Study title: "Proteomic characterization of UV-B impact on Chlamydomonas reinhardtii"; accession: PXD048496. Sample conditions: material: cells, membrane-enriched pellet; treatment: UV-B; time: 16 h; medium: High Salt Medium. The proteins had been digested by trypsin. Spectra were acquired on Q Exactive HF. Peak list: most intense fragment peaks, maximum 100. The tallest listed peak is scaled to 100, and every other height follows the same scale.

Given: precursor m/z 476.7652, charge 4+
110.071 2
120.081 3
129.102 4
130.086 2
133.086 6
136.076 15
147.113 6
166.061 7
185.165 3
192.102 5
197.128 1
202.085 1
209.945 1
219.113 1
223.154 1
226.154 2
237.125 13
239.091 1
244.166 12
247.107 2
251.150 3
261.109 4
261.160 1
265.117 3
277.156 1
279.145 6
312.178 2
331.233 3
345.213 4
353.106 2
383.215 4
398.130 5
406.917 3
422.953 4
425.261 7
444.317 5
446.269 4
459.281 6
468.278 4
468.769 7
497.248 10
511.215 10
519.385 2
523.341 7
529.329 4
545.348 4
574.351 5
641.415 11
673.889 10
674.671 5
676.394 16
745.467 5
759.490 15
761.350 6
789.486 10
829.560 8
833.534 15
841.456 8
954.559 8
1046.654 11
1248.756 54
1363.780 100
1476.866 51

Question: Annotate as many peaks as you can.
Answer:
m/z 312.178: y2 +HR
m/z 425.261: y3 +L
m/z 833.534: y7
m/z 1046.654: y9 +GR
m/z 574.351: y10^2 +T
m/z 1248.756: y11 +T
m/z 1363.780: y12 +D
m/z 1476.866: y13 +L
m/z 265.117: b2 +YT
m/z 247.107: b2-18
m/z 237.125: a2
m/z 197.128: PV internal
m/z 223.154: LH-28 internal
m/z 251.150: LH internal
m/z 277.156: YL internal
m/z 110.071: immonium H
m/z 136.076: immonium Y

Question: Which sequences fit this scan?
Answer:
#1 YTYLDTTGRPVLVLHR 99%

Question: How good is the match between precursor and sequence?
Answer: A theoretical m/z of 476.7652 puts the error at +0.1 ppm.